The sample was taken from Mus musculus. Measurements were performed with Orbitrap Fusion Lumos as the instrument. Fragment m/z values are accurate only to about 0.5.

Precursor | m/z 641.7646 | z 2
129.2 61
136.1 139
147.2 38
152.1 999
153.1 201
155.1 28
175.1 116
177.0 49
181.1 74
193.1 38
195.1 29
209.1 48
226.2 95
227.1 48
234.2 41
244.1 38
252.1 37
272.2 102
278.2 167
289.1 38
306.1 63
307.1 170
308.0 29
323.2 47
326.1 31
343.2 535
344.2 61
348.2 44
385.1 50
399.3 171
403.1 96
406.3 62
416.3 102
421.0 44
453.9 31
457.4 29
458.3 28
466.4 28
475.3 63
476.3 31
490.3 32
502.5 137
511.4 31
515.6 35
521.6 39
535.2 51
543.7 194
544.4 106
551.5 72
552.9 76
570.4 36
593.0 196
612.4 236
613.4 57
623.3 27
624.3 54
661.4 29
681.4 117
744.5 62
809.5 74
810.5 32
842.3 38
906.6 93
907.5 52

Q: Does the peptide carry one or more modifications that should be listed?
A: Yes. Modification entry: phosphorylation on T1 and phosphorylation on S5.

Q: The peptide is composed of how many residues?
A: Its length is 11 residues.

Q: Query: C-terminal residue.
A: Residue: arginine (R).

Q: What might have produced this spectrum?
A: T[Phospho]PPKS[Phospho]PGDPAR
How sure: confident, 99%
Not ruled out: nothing close

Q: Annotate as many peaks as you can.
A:
mz,ion
175.1,y1
181.1,b2-H3PO4
278.2,b3-H3PO4
307.1,y6++
326.1,y3-NH3
343.2,y3
348.2,a3
406.3,b4-H3PO4
502.5,y10-H3PO4++
593.0,precursor-H3PO4++
612.4,y6
613.4,y6 isotope
681.4,y7-H3PO4
809.5,y8-H3PO4
810.5,y8-H3PO4 isotope
842.3,b8-H3PO4
906.6,y9-H3PO4

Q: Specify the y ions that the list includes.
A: y1, y3 and y6.

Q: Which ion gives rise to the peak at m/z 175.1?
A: m/z 175.1 is assigned as y1, that is, the last residue (R), charge 1+.

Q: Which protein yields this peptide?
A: Tubulin polymerization-promoting protein (Tppp, Q7TQD2), residues 15 to 25.